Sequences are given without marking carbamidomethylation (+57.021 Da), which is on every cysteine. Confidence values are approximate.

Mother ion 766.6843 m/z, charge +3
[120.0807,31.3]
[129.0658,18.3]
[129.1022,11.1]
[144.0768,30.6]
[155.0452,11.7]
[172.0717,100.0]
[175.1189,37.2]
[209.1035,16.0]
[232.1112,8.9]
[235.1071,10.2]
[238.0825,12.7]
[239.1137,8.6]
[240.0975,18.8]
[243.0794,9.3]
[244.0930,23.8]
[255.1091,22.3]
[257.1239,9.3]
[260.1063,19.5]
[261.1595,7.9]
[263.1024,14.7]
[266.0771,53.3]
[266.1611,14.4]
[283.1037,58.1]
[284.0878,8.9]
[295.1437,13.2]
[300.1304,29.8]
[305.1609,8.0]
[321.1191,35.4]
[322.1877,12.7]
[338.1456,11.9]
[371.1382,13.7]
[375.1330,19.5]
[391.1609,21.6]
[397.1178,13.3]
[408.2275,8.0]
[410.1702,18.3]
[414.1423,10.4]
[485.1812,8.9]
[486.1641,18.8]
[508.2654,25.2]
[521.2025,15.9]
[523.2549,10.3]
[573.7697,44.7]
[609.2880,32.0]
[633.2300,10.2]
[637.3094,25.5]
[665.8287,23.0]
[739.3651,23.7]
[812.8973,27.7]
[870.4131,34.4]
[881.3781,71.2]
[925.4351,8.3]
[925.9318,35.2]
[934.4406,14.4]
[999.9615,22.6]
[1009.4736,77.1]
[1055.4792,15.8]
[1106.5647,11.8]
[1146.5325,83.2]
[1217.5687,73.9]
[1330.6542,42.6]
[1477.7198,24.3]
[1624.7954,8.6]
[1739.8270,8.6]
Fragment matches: 175.1189 [y1 +R], 322.1877 [y2 +F], 508.2654 [y3 +W], 637.3094 [y4 +E], 881.3781 [y6 +DE], 1009.4736 [y7 +K], 1146.5325 [y8 +H], 573.7697 [y8++], 1217.5687 [y9 +A], 609.2880 [y9++], 1330.6542 [y10 +L], 665.8287 [y10++], 1477.7198 [y11 +F], 739.3651 [y11++], 1624.7954 [y12 +F], 812.8973 [y12++], 1739.8270 [y13 +D], 870.4131 [y13++], 934.4406 [y14++ +Q], 999.9615 [y15++ +M], 172.0717 [b1 +[+43.0058]-Q], 300.1304 [b2 +Q], 305.1609 [y2-NH3], 925.4351 [y14-H2O++], 925.9318 [y14-NH3++], 1055.4792 [y16-NH3++], 283.1037 [b2-NH3], 414.1423 [b3-NH3], 144.0768 [a1], 209.1035 [AH internal], 232.1112 [QM-CO internal], 235.1071 [DF-CO internal], 244.0930 [QD internal], 260.1063 [QM internal], 261.1595 [FL internal], 263.1024 [DF internal], 266.1611 [HK internal], 295.1437 [FF internal], 375.1330 [MQD internal], 391.1609 [QDF internal], 408.2275 [FFL internal], 410.1702 [DFF internal], 523.2549 [DFFL internal], 120.0807 [Imm-F]
Peptide matches:
* [+43.0058]-QQMQDFFLAHKDEEWFR (prob. 99%)
Modified residues: carbamylation on the N-terminus; Molecular formula: C104H144N28O30S; Calculated monoisotopic mass: 2297.0324 Da; Precursor error: -0.6 ppm; Protein match: Serrate RNA effector molecule homolog (SRRT, Q9BXP5); Protein positions: 182-198; Taxon: Homo sapiens; Order taken from the database: D12-E13

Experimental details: Biological source: Homo sapiens. Sample details: clinical group: histologically normal; time: adult; material: CD4+ T cells; extract: basic reversed-phase peptide fractionation; method: basic reversed-phase fractionation, LTQ Orbitrap Elite; fraction: 22. Cleavage enzyme: trypsin. Fragment ions were generated by HCD.